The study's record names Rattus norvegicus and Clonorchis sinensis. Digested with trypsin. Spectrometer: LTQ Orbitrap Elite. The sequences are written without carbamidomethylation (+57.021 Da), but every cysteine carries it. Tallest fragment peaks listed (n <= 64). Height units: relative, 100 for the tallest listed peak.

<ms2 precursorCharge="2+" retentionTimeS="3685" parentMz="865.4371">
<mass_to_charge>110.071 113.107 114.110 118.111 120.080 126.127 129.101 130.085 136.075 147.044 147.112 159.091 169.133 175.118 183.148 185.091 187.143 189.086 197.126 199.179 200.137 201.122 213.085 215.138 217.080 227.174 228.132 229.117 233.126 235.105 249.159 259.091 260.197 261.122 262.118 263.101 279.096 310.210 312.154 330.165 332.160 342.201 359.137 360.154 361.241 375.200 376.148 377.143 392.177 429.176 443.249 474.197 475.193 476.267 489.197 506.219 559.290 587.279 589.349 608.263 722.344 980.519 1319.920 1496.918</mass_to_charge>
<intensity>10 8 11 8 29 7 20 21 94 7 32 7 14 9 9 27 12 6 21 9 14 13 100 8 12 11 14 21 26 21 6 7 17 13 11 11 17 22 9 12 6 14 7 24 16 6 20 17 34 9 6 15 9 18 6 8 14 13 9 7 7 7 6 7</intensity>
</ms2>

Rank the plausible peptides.
#1 YPDFNLYDLLDTLK: 0.99

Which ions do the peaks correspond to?
immonium F	120.080
y1-H2O	129.101
y1-NH3	130.085
immonium Y	136.075
y1	147.112
a2	233.126
y2	260.197
b2	261.122
int. LDT-H2O	312.154
int. LDT	330.165
int. DLL	342.201
int. PDF	360.154
y3	361.241
int. FNL	375.200
b3	376.148
int. DFN	377.143
int. LYD	392.177
int. LLDT	443.249
int. PDFN	474.197
y4	476.267
int. NLYD	506.219
int. PDFNL	587.279
y5	589.349
y8	980.519

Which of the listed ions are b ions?
b2 and b3.

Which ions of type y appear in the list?
y1, y2, y3, y4, y5 and y8.